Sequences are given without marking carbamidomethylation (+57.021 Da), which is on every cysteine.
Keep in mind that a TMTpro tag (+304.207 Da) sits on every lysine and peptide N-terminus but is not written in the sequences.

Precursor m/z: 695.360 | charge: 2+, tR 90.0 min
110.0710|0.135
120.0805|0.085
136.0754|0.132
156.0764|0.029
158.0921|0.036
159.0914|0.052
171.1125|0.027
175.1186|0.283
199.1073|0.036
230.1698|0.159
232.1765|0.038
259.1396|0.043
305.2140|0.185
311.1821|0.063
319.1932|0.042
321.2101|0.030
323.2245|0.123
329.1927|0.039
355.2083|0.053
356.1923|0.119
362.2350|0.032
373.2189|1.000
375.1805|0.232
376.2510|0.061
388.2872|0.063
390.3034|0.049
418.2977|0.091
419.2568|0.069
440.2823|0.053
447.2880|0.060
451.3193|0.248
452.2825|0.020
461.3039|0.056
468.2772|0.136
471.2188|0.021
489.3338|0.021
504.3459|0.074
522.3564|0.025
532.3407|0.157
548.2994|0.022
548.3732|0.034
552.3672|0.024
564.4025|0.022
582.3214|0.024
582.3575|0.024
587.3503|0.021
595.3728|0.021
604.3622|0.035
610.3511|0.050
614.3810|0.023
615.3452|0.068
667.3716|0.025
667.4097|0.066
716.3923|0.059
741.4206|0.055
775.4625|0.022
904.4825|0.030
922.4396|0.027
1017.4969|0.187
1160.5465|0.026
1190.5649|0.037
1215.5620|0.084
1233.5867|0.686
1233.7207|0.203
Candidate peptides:
1. YFTWDPTR (confidence 98%)
PTMs: only the fixed ones | Chemical formula: C60[13C]7H93N13[15N]2O17 | Calculated monoisotopic mass: 1388.7049 Da | Bond coverage: 5 of 7 | Observed mass: 1388.705 Da
Marked peaks: 120.0805 is Imm-F | 136.0754 is Imm-Y | 158.0921 is y1-NH3 | 159.0914 is Imm-W | 175.1186 is y1 | 259.1396 is y2-NH3 | 305.2140 is whole tag | 355.2083 is y3-H2O | 356.1923 is y3-NH3 | 373.2189 is y3 | 440.2823 is a1 | 468.2772 is b1 | 471.2188 is y4-NH3 | 587.3503 is a2 | 615.3452 is b2 | 716.3923 is b3 | 922.4396 is y7 | 1017.4969 is b5

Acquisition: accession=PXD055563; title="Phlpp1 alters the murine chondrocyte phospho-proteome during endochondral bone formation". Organism of origin: Mus musculus. Recorded for this sample: material: chondrocytes; extract: total protein (unenriched); fraction: 01. Protease: trypsin. Tandem mass spectra were obtained on Orbitrap Fusion Lumos.